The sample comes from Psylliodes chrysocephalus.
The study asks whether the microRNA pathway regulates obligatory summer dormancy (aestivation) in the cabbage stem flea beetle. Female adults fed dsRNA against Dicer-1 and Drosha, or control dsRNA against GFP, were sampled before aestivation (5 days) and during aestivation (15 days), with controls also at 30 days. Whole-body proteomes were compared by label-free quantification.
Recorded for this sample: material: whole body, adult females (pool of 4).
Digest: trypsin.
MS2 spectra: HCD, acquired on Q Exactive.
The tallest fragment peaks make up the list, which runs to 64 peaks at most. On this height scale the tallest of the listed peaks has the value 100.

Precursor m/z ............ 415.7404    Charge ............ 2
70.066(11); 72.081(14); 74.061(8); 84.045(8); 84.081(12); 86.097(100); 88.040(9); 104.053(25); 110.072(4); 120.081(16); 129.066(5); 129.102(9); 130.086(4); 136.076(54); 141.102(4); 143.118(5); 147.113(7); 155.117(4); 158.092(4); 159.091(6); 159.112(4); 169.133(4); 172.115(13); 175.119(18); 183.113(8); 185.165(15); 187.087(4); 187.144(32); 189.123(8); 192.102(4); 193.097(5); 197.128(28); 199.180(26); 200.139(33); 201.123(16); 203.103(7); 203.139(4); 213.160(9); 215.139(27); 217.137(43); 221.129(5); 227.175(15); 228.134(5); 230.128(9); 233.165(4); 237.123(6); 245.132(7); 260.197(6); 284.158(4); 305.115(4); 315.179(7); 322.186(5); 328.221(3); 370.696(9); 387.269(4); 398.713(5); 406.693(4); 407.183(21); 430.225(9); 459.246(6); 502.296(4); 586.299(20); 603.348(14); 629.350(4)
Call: NLTDLVR
Assignment confidence: 0.85
Could also be: something unlisted - 0.15
Mods: none | Error: +0.6 ppm | Explained intensity: 27% | Cleavages seen: 4 of 6 | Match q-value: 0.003 | Protein: AP-3 complex subunit delta (PSYICH_LOCUS11893, A0A9P0D132) | Organism: Psylliodes chrysocephalus | Observed mass: 829.466 Da
Matched peaks: 175.119 (y1); 387.269 (y3); 502.296 (y4); 603.348 (y5); 228.134 (b2); 158.092 (y1-NH3); 200.139 (a2); 72.081 (immonium V); 74.061 (immonium T); 86.097 (immonium L/I); 88.040 (immonium D)